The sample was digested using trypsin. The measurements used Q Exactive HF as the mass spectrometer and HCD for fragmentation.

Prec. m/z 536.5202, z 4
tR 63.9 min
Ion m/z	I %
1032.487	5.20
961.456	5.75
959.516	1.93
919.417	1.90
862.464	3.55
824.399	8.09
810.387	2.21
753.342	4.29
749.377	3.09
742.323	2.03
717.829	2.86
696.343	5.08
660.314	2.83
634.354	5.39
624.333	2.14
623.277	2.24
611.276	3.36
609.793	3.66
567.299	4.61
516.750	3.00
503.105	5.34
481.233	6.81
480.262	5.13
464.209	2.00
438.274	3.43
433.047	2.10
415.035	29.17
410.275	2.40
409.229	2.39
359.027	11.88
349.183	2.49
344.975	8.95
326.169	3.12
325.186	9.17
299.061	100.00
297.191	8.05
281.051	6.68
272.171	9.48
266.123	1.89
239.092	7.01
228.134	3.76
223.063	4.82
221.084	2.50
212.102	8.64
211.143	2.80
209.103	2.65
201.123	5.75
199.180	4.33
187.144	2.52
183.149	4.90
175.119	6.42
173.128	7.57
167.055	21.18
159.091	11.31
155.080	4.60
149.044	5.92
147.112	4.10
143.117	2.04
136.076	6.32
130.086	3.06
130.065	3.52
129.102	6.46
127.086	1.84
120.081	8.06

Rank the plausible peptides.
LSPGGLLADTWAHQEGTHPR
Chance of being right: 99%

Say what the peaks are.
- 159.091: imm W
- 173.128: a2
- 175.119: y1
- 201.123: b2
- 212.102: int PGG
- 228.134: int GGL
- 272.171: y2
- 325.186: int PGGL
- 409.229: y3
- 438.274: int PGGLL
- 481.233: y8^2
- 516.750: y9^2
- 567.299: y5
- 609.793: y10^2
- 660.314: y11^2
- 696.343: y6
- 717.829: y12^2
- 753.342: y13^2
- 824.399: y7
- 961.456: y8
- 1032.487: y9